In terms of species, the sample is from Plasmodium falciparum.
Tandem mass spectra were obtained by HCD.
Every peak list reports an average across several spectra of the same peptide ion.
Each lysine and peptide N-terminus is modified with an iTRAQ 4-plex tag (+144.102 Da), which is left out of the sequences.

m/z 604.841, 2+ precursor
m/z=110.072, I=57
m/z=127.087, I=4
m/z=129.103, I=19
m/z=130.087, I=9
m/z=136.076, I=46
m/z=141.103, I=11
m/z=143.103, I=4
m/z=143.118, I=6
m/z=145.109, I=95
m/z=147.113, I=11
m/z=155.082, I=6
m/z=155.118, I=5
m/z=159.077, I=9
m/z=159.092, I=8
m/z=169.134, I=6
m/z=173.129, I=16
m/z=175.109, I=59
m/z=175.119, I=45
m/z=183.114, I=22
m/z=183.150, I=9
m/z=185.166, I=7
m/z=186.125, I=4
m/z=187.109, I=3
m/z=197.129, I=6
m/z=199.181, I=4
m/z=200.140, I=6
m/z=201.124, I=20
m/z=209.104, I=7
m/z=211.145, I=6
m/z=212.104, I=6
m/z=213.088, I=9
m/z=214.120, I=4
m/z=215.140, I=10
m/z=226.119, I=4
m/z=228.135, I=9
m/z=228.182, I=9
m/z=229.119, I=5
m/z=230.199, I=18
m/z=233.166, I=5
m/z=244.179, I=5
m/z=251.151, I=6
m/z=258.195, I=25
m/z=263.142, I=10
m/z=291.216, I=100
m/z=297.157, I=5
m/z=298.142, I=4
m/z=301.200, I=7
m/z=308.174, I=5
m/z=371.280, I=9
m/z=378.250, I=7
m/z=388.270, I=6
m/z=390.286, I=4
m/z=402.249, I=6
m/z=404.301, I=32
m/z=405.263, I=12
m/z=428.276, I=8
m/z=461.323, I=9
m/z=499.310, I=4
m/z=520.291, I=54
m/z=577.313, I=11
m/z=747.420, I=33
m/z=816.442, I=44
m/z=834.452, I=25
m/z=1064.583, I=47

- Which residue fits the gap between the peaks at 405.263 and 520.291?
  The observed gap, 115.028, agrees with the residue mass of aspartate (D), 115.027.

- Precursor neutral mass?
  M = (m/z − 1.00728) × 2 = 1207.667 Da.

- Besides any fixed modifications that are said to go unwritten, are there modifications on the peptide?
  No, none to report.

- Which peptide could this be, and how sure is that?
  IFDLNSISR
Probability: 99%

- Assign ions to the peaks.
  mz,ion
175.119,y1
258.195,b1
405.263,b2
520.291,b3
747.420,b5
834.452,b6
816.442,b6-H2O
230.199,a1
145.109,intact tag